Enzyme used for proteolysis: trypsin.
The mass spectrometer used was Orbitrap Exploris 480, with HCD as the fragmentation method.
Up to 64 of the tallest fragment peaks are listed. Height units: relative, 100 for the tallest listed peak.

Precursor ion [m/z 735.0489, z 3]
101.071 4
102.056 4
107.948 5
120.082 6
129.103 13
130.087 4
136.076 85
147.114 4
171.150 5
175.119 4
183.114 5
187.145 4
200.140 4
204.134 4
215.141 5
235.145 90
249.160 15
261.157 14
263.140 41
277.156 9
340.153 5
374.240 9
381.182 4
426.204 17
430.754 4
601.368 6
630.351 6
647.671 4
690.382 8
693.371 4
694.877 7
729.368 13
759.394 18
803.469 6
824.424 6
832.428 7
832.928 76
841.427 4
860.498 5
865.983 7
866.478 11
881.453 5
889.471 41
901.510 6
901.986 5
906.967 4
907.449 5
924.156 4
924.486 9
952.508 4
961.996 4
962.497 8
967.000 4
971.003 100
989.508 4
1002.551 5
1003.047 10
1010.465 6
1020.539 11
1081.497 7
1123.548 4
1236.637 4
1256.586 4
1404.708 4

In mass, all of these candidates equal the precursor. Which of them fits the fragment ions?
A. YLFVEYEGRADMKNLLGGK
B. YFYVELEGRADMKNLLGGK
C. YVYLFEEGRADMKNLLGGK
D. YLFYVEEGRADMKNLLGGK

Option: C; peptide: YVYLFEEGRADMKNLLGGK.

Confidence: 99%
Fragment assignments:
- y17++, 971.00
- a2, 235.15
- Y immonium, 136.08
- y15++, 832.93
- b2, 263.14
- y16++, 889.47
- y14++, 759.39
- b3, 426.20
- int(YL-CO), 249.16
- y3, 261.16
- y1-H2O, 129.10
- prec-NH3+++, 729.37
- y18++, 1020.54
- int(YL), 277.16
- y4, 374.24
- y17-NH3++, 962.50
- y13++, 694.88
- y12++, 630.35
- F immonium, 120.08
- y6, 601.37
- y8, 860.50
- y1-NH3, 130.09
- E immonium, 102.06
- y2, 204.13
- y1, 147.11
- y17+++, 647.67
- y8++, 430.75
- y17-H2O++, 962.00